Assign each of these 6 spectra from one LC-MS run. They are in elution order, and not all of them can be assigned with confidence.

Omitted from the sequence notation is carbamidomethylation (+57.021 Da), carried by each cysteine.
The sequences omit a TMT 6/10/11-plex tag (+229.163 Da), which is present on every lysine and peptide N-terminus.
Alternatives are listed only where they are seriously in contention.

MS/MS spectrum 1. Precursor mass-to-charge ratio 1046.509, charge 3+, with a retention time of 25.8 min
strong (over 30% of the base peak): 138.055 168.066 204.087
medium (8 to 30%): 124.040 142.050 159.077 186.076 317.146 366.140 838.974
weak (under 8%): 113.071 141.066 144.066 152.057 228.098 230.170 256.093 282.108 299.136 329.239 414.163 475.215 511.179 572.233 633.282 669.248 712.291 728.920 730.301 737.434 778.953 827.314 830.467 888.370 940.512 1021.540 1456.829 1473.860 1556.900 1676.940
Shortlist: unidentified

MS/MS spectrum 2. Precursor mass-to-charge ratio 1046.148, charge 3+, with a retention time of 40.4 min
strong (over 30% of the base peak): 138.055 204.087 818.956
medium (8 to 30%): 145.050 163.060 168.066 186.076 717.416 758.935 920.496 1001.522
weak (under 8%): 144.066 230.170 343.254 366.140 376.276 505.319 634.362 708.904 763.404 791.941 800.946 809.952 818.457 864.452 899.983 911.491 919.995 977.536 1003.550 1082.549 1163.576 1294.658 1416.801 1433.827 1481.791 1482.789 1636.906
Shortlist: {"LNLTEEEK carrying about 1703 Da of N-glycan of unsettled composition": "90%"}
Marked peaks:
  376.28 y1
  505.32 y2
  634.36 y3
  763.40 y4
  864.45 y5
  977.54 y6
  343.25 b1
  138.06 HexNAc fragment oxonium
  144.07 HexNAc fragment oxonium
  168.07 HexNAc-2H2O oxonium
  186.08 HexNAc-H2O oxonium
  204.09 HexNAc oxonium
  366.14 HexHexNAc oxonium
  717.42 Y0^2
  818.96 Y1^2
  920.50 Y2^2
  1001.52 Y3^2
  1082.55 Y4^2
  1163.58 Y5^2
  1433.83 Y0
  1636.91 Y1
  230.17 tag ion

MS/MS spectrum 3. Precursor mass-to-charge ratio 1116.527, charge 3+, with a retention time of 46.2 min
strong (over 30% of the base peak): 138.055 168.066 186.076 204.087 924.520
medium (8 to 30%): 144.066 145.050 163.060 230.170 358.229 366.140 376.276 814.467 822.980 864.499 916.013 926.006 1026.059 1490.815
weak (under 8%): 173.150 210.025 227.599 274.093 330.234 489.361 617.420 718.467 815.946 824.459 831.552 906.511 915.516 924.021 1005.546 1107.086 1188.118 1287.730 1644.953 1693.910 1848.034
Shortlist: {"QPNMNLTQLK, glycosylated (about 1703 Da of glycan, composition uncertain)": "90%"}
Marked peaks:
  376.28 y1
  489.36 y2
  617.42 y3
  718.47 y4
  831.55 y5
  1287.73 y9
  358.23 b1
  330.23 a1
  138.06 HexNAc fragment oxonium
  144.07 HexNAc fragment oxonium
  168.07 HexNAc-2H2O oxonium
  186.08 HexNAc-H2O oxonium
  204.09 HexNAc oxonium
  366.14 HexHexNAc oxonium
  822.98 Y0^2
  924.52 Y1^2
  1026.06 Y2^2
  1107.09 Y3^2
  1188.12 Y4^2
  1644.95 Y0
  1848.03 Y1
  230.17 tag ion

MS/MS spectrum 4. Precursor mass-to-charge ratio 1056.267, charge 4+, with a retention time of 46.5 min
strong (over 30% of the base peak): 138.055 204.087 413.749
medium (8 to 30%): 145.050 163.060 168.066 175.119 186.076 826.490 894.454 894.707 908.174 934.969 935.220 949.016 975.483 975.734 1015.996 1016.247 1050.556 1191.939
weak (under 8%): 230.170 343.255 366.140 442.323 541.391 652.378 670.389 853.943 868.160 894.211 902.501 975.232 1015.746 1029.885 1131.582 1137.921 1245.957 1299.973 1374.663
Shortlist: {"IVVPLNNRENISDPTSPLRR plus an N-glycan near 1703 Da; its composition is open": "90%"}
Marked peaks:
  175.12 y1
  826.49 y7
  413.75 y7^2
  343.26 b1
  442.32 b2
  541.39 b3
  138.06 HexNAc fragment oxonium
  168.07 HexNAc-2H2O oxonium
  186.08 HexNAc-H2O oxonium
  204.09 HexNAc oxonium
  366.14 HexHexNAc oxonium
  908.17 Y1^3
  1029.89 Y3^3
  1137.92 Y5^3
  652.38 internal PTSPLR
  230.17 tag ion

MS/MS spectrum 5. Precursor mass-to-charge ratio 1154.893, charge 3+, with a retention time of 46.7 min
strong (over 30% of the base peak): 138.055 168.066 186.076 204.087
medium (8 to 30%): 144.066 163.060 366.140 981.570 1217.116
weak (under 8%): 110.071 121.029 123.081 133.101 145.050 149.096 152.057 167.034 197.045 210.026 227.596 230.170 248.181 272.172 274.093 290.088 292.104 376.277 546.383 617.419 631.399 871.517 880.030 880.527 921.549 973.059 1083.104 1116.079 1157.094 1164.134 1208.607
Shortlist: {"NSTIQAANLAGLK plus an N-glycan near 1703 Da; its composition is open, taking the precursor as the M+1 isotope peak": "90%"}
Marked peaks:
  376.28 y1
  546.38 y3
  617.42 y4
  138.06 HexNAc fragment oxonium
  144.07 HexNAc fragment oxonium
  168.07 HexNAc-2H2O oxonium
  186.08 HexNAc-H2O oxonium
  204.09 HexNAc oxonium
  366.14 HexHexNAc oxonium
  880.03 Y0^2
  981.57 Y1^2
  1083.10 Y2^2
  1164.13 Y3^2
  230.17 tag ion
  880.53 Y0^2 13C

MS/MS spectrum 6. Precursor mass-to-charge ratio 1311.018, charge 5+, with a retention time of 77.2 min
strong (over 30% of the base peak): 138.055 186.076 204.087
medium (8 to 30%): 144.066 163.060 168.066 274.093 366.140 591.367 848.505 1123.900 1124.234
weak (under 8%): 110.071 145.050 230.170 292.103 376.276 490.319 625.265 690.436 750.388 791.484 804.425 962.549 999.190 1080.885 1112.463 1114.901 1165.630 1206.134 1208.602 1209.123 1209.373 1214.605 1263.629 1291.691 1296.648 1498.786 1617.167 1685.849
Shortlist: not identified

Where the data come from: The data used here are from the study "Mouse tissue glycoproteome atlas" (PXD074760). The specimen is from Mus musculus. Sample conditions: strain: C57BL/6N; material: small intestine; extract: glycopeptide enriched (ZIC-HILIC); sex: 5 male and 5 female mice plus pooled reference in one TMT set. Proteins were cut into peptides with trypsin. The spectra come from Orbitrap Exploris 240, and fragmentation was by HCD.